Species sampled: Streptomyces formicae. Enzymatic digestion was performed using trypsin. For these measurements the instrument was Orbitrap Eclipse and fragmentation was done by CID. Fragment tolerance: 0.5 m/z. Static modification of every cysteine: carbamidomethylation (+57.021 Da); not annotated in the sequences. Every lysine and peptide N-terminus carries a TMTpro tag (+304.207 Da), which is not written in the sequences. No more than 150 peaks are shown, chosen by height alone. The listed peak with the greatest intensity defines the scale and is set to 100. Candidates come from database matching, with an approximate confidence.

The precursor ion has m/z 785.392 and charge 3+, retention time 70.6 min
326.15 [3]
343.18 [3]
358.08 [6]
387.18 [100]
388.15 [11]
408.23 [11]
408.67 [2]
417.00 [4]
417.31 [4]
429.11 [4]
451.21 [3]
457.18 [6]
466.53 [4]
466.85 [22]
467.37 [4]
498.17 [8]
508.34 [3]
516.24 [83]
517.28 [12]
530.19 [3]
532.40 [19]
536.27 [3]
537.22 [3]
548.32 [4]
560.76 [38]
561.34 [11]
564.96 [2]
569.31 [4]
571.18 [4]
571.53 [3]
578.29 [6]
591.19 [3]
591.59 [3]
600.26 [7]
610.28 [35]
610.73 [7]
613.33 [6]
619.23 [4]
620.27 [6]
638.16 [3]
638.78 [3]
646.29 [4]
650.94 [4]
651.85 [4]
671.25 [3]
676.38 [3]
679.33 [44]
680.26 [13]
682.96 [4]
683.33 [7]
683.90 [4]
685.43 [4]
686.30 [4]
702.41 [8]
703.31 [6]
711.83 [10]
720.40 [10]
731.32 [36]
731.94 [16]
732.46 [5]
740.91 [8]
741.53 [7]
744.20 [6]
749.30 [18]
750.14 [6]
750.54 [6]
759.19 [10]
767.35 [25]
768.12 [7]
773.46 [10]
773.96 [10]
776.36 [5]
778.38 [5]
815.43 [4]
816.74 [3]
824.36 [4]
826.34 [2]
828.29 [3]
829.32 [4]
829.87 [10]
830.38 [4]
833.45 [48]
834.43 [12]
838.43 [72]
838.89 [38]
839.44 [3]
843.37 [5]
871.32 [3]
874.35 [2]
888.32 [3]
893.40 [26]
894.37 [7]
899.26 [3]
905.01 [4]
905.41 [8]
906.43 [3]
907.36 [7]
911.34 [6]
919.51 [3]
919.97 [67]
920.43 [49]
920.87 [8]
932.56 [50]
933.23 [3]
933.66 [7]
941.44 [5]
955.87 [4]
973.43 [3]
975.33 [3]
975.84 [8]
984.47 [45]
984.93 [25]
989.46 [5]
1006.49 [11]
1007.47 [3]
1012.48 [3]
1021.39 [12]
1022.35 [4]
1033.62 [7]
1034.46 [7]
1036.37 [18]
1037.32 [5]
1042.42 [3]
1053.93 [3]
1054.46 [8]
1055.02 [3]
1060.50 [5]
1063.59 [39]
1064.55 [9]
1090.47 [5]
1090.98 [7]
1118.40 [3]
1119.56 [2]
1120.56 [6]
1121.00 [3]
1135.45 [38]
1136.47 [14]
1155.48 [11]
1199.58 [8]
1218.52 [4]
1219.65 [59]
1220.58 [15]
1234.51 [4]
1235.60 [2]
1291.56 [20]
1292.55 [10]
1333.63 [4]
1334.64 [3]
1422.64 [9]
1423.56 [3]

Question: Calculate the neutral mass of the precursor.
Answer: A neutral mass of 2353.154 Da follows from (m/z − 1.00728) × 3.

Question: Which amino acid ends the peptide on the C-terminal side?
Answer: That is arginine (R).

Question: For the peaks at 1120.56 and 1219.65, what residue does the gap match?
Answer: The gap equals 99.09 and corresponds to valine (V), which has a residue mass of 99.07.

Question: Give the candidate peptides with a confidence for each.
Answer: GADATIVMGVNQDVYEPDR
Reliability: near certain
Alternative assignments: none close

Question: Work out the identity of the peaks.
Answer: {"387.18": "y3", "388.15": "y3 isotope", "466.85": "b7++", "516.24": "y4", "517.28": "y4 isotope", "532.40": "b8++", "548.32": "b3", "560.76": "b9++", "610.28": "b10++", "679.33": "y5", "680.26": "y5 isotope", "702.41": "b5-H2O", "711.83": "y12++", "720.40": "b5", "731.32": "b12++", "778.38": "y6", "815.43": "b6-H2O", "833.45": "b6", "834.43": "b6 isotope", "838.43": "b14++", "893.40": "y7", "894.37": "y7 isotope", "919.97": "b15++", "932.56": "b7", "984.47": "b16++", "1021.39": "y8", "1022.35": "y8 isotope", "1063.59": "b8", "1064.55": "b8 isotope", "1120.56": "b9", "1135.45": "y9", "1136.47": "y9 isotope", "1219.65": "b10", "1220.58": "b10 isotope", "1234.51": "y10", "1235.60": "y10 isotope", "1291.56": "y11", "1292.55": "y11 isotope", "1333.63": "b11", "1334.64": "b11 isotope", "1422.64": "y12", "1423.56": "y12 isotope"}

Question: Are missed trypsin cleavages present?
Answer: Missed sites: 0.

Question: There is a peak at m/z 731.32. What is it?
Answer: The annotation at m/z 731.32 is b12++, which stands for the first 12 residues (GADATIVMGVNQ), charge 2+.

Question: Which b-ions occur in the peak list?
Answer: b3, b5, b6, b7, b8, b9, b10, b11, b12, b14, b15 and b16.

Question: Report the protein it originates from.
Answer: NAD-dependent glyceraldehyde-3-phosphate dehydrogenase (KY5_7208, A0A291QL37), residues 128 to 146.